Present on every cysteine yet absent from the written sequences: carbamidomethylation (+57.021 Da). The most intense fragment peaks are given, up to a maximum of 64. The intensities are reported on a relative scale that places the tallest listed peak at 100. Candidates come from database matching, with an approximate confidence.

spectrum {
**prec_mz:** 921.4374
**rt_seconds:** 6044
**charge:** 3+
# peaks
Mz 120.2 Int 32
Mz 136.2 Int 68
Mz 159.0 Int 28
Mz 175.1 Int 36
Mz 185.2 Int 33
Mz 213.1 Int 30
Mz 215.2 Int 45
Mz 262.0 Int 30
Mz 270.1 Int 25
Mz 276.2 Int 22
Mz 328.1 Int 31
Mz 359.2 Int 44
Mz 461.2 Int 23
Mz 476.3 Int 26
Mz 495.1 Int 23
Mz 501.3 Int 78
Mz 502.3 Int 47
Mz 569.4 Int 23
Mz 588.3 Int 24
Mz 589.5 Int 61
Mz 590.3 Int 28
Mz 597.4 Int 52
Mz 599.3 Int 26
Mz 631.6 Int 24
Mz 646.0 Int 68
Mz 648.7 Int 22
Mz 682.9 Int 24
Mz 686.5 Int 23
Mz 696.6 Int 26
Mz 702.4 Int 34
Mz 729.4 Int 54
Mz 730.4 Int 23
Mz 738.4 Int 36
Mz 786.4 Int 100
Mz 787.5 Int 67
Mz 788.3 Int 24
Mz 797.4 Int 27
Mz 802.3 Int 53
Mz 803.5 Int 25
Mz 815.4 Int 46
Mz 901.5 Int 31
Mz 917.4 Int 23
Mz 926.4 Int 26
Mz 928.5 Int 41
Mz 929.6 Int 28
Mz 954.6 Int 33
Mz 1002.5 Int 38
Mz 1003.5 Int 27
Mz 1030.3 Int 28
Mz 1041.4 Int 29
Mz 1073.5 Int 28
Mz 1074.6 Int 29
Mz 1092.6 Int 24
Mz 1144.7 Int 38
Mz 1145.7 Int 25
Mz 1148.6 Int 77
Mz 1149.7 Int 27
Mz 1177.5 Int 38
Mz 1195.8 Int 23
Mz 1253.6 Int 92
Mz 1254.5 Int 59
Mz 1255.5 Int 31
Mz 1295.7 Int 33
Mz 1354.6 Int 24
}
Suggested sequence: SRAELEELYGFLTPDDETVVYCR
How sure: almost certain
PTMs: only the fixed ones
Monoisotopic mass: 2761.2905 Da
Matched intensity: 35%
Bonds covered: 12 of 22
Source protein: Sulfurtransferase (MSMEG_1809, A0QTE3)
Location: 224-246
Organism: Mycolicibacterium smegmatis
Measured neutral mass: 2761.290 Da
Order not shown by the fragments: S1-E6, Y9-G10, P14-D15, T18-V19, V20-C22
Peaks accounted for: 120.2 is imm F; 136.2 is imm Y; 175.1 is y1; 597.4 is y4; 648.7 is b11²⁺; 686.5 is b6; 696.6 is y5 or b12-NH3²⁺; 797.4 is y6; 815.4 is b7; 926.4 is y7; 928.5 is b8; 929.6 is b8 iso1; 1041.4 is y8; 1073.5 is b9-H2O; 1074.6 is b9-NH3 or b19-H2O²⁺; 1148.6 is b10; 1149.7 is b10 iso1; 1253.6 is y10; 1254.5 is y10 iso1; 1295.7 is b11; 1354.6 is y11

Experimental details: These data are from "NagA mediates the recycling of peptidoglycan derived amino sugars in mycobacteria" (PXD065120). This one is from Mycolicibacterium smegmatis. Experimental condition: material: whole cells; medium: Middlebrook 7H9; time: mid-exponential phase (OD600 0.8); genotype: nagA deletion mutant. Protease used: trypsin. Mass spectrometer used: Orbitrap Fusion. Fragment masses are of low resolution, good to about 0.5 m/z.